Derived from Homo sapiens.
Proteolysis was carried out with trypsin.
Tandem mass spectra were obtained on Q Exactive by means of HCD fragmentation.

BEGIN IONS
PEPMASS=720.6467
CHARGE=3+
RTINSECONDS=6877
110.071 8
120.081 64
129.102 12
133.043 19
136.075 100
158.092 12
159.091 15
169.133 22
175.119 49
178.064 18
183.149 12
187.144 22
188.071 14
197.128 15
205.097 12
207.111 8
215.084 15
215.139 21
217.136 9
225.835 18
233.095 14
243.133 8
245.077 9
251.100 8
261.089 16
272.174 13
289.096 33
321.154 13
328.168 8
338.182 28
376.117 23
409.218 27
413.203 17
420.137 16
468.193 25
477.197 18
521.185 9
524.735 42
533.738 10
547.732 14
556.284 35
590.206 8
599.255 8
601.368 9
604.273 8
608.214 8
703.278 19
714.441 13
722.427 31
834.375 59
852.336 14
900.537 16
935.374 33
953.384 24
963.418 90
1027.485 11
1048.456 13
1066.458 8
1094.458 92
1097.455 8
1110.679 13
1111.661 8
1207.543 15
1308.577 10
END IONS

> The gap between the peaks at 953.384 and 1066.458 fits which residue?
The gap equals 113.074 and corresponds to leucine or isoleucine (L/I), which has a residue mass of 113.084.

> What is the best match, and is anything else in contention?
{"C[Carbamidomethyl]QMTSLMTIMEDYFAYR": 0.99}

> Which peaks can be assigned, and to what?
imm F 120.081, a1 133.043, imm Y 136.075, y1-NH3 158.092, y1 175.119, int. TI-CO 187.144, int. TI-H2O 197.128, int. MT-H2O 215.084, int. TI 215.139, int. MT 233.095, int. ED 245.077, int. ME 261.089, b2 289.096, y2-NH3 321.154, y2 338.182, int. MED 376.117, y3 409.218, b3 420.137, b4 521.185, y8²⁺ 547.732, y4 556.284, b5-H2O 590.206, y9²⁺ 604.273, b5 608.214, b6-H2O 703.278, y6 834.375, b7 852.336, b8-H2O 935.374, b8 953.384, y7 963.418, b9-H2O 1048.456, b9 1066.458, y8 1094.458, y9 1207.543, y10 1308.577